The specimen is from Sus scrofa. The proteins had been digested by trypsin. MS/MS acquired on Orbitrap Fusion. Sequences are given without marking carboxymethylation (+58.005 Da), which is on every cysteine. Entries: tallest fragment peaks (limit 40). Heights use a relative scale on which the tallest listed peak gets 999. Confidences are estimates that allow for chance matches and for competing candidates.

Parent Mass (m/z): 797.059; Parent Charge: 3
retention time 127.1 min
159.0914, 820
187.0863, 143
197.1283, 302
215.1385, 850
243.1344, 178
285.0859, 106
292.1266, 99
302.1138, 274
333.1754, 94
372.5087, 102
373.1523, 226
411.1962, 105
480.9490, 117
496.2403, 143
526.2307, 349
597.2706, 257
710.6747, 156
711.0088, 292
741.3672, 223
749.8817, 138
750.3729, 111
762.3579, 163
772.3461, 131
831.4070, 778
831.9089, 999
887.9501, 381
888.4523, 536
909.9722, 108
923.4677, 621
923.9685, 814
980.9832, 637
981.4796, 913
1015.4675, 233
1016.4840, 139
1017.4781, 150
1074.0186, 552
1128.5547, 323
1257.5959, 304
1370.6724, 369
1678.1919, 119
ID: ELWDALYQLEIDKFEYGEK 99%
Modifications: none | Chemical formula: C112H161N23O35 | Share of listed intensity explained: 85% | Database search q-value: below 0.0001 | Species: Sus scrofa | Precursor neutral mass: 2388.155 Da
Peak assignments: [(159.0914, "W immonium"), (215.1385, "a2+"), (243.1344, "b2+"), (292.1266, "internal YQ"), (302.1138, "internal WD"), (333.1754, "y3+"), (373.1523, "internal WDA"), (411.1962, "b3-H2O+"), (496.2403, "y4+"), (526.2307, "b4-H2O+"), (597.2706, "b5-H2O+"), (741.3672, "y12-NH3++"), (749.8817, "y12++"), (772.3461, "y6+"), (831.4070, "y13++"), (831.9089, "y13++ isotope"), (887.9501, "y14++"), (888.4523, "y14++ isotope"), (923.4677, "y15++"), (923.9685, "y15++ isotope"), (980.9832, "y16++"), (981.4796, "y16++ isotope"), (1015.4675, "y8+"), (1074.0186, "y17++"), (1128.5547, "y9+"), (1257.5959, "y10+"), (1370.6724, "y11+")]